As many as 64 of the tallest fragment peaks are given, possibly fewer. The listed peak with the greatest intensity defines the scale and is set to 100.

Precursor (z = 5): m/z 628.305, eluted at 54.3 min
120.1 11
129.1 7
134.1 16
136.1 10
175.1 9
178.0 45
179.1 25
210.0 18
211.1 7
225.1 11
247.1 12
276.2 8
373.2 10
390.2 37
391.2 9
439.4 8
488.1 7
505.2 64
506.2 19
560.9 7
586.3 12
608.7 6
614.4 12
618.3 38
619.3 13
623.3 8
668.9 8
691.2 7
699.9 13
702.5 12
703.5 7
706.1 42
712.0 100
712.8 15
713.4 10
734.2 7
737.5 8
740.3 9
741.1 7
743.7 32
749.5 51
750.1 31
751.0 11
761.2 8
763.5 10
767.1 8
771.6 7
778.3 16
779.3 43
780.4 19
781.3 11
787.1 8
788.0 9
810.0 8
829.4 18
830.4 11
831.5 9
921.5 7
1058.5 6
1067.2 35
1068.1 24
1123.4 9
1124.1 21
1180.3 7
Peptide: HSTIFENLAN[Deamidated]KADRDQYELLC[Carbamidomethyl]LDNTR
Assignment confidence: 40%
Other contenders: HSTIFENLANKADRDQ[Deamidated]YELLC[Carbamidomethyl]LDNTR, 30%; HSTIFENLANKADR[Deamidated]DQYELLC[Carbamidomethyl]LDNTR, 15%; HSTIFEN[Deamidated]LANKADRDQYELLC[Carbamidomethyl]LDNTR, 10%
Localization is not certain.
Source protein: Serotransferrin (TF, P02787)
Taxon: Homo sapiens
What each peak is (top candidate):
- y(1), 175.1
- y(2), 276.2
- y(3), 390.2
- y(4), 505.2
- y(5), 618.3
- y(6), 778.3
- b(2), 225.1
- b(5), 586.3
- b(7), 829.4
- b(16)(2+), 921.5
- b(18)(3+), 712.0
- b(19)(2+), 1124.1
- y(3)-17, 373.2
- b(18)-18(2+), 1058.5
- imm. F, 120.1
- imm. Y, 136.1
- y(3) 13C, 391.2
- y(4) 13C, 506.2
- y(5) 13C, 619.3
- b(7) 13C, 830.4

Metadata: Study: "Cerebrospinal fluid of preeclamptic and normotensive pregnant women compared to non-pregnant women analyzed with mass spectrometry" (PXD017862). Species sampled: Homo sapiens. Peptides were produced with trypsin as the protease. The instrument in this experiment was Orbitrap Fusion Lumos; ions were fragmented by HCD. Fragments were measured at unit resolution, so match them within 0.5 m/z.